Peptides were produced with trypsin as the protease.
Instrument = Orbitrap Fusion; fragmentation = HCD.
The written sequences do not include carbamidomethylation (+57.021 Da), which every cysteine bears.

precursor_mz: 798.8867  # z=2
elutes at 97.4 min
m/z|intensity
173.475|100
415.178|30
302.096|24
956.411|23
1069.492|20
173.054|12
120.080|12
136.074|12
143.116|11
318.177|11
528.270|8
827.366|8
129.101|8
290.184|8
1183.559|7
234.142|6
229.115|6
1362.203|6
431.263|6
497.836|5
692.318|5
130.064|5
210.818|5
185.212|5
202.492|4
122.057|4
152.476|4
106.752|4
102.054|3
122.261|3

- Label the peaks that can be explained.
  827.366 [y_6], 956.411 [y_7 +E], 1069.492 [y_8 +L], 173.054 [b_1 +[Carbamyl]-E], 302.096 [b_2 +E], 415.178 [b_3 +L], 102.054 [imm. E], 120.080 [imm. F], 136.074 [imm. Y]

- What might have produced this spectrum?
  [Carbamyl]-EELLLENFNNYR 90%

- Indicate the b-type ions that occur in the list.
  b1, b2 and b3.

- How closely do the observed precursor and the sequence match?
  Error in ppm: +0.5 (calculated m/z 798.8863).

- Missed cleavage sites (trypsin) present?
  No.

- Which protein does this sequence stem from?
  Myosin-11-like isoform X1 (ROHU_015601, A0A498NNZ3), residues 295 to 306.